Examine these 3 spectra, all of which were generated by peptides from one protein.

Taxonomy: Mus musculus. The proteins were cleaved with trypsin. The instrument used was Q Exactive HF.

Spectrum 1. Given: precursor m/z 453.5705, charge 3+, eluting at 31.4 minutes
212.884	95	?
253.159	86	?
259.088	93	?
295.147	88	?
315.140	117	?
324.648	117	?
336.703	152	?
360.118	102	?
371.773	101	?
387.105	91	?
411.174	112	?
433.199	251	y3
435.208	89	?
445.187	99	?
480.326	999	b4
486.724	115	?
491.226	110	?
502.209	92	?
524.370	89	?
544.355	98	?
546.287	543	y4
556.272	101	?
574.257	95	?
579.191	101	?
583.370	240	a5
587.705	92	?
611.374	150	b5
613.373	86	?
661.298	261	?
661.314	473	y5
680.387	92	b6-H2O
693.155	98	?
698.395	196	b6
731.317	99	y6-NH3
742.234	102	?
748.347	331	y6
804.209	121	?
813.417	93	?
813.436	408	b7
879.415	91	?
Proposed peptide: LRPLMSDLEER (firm)

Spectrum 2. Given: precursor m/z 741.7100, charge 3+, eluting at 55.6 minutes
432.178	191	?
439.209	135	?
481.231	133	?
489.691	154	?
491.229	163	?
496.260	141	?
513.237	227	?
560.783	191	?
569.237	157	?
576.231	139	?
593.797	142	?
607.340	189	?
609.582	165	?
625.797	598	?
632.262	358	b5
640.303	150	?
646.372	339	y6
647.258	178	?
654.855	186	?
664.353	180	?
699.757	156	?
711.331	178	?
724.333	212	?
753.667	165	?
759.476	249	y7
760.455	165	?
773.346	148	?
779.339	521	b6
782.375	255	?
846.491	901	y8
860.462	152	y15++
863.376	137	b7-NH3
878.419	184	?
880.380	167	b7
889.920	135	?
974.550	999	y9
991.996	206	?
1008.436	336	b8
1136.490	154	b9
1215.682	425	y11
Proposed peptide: IQM(+15.99)DQFTQQLQSLEALVSK (firm)

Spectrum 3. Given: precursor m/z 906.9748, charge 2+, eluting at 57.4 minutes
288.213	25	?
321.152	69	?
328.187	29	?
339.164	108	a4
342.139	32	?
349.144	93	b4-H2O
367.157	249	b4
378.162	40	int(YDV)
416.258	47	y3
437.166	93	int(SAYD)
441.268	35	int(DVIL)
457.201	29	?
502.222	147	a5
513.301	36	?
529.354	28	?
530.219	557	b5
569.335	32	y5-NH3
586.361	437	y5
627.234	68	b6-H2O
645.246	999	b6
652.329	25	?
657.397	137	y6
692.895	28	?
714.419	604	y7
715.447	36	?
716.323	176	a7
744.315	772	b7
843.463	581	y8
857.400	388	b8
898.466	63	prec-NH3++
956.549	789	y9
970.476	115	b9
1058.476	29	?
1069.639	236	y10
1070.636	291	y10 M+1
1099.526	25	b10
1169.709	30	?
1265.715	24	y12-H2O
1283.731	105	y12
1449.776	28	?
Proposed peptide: (-17.03)-QPSAYDVILEGAGLQIR (firm)

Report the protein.
Laminin subunit gamma-2 (Lamc2, Q61092).

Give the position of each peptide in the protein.
QPSAYDVILEGAGLQIR (281-297), IQMDQFTQQLQSLEALVSK (619-637), LRPLMSDLEER (1136-1146).

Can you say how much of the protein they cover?
47 of 1191 amino acid residues (4%).